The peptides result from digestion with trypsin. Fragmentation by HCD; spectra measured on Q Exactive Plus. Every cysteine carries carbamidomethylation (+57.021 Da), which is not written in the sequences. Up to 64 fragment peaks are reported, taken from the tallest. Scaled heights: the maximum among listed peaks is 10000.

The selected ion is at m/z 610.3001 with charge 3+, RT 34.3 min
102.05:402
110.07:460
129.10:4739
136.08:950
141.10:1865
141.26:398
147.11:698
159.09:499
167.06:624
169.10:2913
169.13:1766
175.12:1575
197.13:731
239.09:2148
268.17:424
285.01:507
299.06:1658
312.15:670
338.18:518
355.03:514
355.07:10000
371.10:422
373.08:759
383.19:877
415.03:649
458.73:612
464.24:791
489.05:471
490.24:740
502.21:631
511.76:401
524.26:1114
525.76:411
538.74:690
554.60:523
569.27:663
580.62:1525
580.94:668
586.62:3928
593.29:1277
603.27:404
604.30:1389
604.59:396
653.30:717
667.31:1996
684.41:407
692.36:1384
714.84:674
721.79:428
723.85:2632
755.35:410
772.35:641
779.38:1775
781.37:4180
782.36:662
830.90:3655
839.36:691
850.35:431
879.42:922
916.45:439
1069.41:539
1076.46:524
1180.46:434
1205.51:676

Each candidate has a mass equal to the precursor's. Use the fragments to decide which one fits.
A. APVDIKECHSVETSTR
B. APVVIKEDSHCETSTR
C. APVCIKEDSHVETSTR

A (APVDIKECHSVETSTR).

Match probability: 0.99
Peak annotations: imm(E) = 102.05; imm(H) = 110.07; a2 = 141.10; b2 = 169.10; int(PV-28) = 169.13; y1 = 175.12; int(PV) = 197.13; b3 = 268.17; int(PVD) = 312.15; b4 = 383.19; y8^2 = 458.73; y4 = 464.24; b9^2 = 525.76; y9^2 = 538.74; b10^2 = 569.27; y15^3 = 586.62; y5 = 593.29; y10^2 = 603.27; parent-18^3 = 604.30; y11^2 = 667.31; y6 = 692.36; y12-18^2 = 714.84; y12^2 = 723.85; y13-18^2 = 772.35; y7 = 779.38; y13^2 = 781.37; y14^2 = 830.90; y15^2 = 879.42; y8 = 916.45; y9 = 1076.46; y10 = 1205.51